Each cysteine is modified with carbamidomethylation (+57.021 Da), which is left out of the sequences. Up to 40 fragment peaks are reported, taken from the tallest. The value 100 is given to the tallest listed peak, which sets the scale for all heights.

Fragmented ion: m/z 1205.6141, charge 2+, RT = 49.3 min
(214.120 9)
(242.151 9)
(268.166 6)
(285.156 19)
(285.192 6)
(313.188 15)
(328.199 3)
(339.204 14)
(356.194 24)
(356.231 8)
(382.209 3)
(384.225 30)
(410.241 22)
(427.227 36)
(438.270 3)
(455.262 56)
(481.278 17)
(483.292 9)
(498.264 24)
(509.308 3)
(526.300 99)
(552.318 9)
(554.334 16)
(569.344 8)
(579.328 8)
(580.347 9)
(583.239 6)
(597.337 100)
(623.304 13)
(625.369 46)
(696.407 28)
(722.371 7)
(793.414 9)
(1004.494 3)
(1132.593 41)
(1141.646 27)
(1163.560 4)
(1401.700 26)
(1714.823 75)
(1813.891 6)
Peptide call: AVAAAAAAVPSEPGDPLEAVAFEEK
Confidence: 99%
PTMs: none | Theoretical neutral mass: 2409.2064 Da | Error: +3.0 ppm | Bonds covered: 12 of 24 | Species: Homo sapiens | Order taken from the database: A1-A3, P10-E12, P13-D15, P16-E18, A21-K25
Identified fragments: int AAA (214.120) | b3 (242.151) | int AVP (268.166) | int AAAA (285.156) | a4 (285.192) | b4 (313.188) | int AAVP (339.204) | a5 (356.231) | b5 (384.225) | b6 (455.262) | b7 (526.300) | a8 (569.344) | b8-H2O (579.328) | int PSEPGD (583.239) | b8 (597.337) | y5 (623.304) | b9 (696.407) | y6 (722.371) | y7 (793.414) | y10 (1132.593) | y13 (1401.700) | y16 (1714.823) | y17 (1813.891)

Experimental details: The sample comes from Homo sapiens. The experiment used HCD for fragmentation.